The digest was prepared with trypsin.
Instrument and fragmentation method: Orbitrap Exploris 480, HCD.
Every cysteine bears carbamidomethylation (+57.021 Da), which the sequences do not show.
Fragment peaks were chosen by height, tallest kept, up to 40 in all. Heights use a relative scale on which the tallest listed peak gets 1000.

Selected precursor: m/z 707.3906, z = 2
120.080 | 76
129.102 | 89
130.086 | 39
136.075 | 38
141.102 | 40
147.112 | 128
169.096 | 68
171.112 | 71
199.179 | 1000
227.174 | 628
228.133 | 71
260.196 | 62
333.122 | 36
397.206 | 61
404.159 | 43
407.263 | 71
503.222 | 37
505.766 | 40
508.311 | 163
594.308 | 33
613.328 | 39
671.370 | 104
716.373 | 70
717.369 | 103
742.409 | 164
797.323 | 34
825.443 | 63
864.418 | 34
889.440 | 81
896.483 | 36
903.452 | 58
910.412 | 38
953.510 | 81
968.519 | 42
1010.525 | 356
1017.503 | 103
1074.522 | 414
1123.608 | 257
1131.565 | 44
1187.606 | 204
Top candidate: LIIGGAM[Oxidation]AYTFLK
Assignment confidence: 99%
Not ruled out: none in contention
PTMs: oxidation on M7
Precursor mass error: -5.0 ppm
Bond coverage: 10 of 12
Precursor neutral mass: 1412.767 Da
Residues whose order the peaks leave open: G5-A6
Peak assignments: {"immonium F": 120.080, "y1-H2O+": 129.102, "y1-NH3+": 130.086, "immonium Y": 136.075, "y1+": 147.112, "internal IG": 171.112, "a2+": 199.179, "b2+": 227.174, "internal IGG": 228.133, "y2+": 260.196, "internal GGAM[Oxidation]": 333.122, "y3+": 407.263, "y4+": 508.311, "y11++": 594.308, "y5+": 671.370, "y6+": 742.409, "y7-CH4SO+": 825.443, "y7+": 889.440, "y8-CH4SO+": 896.483, "y10-CH4SO+": 1010.525, "y9+": 1017.503, "y10+": 1074.522, "y11-CH4SO+": 1123.608, "y11+": 1187.606}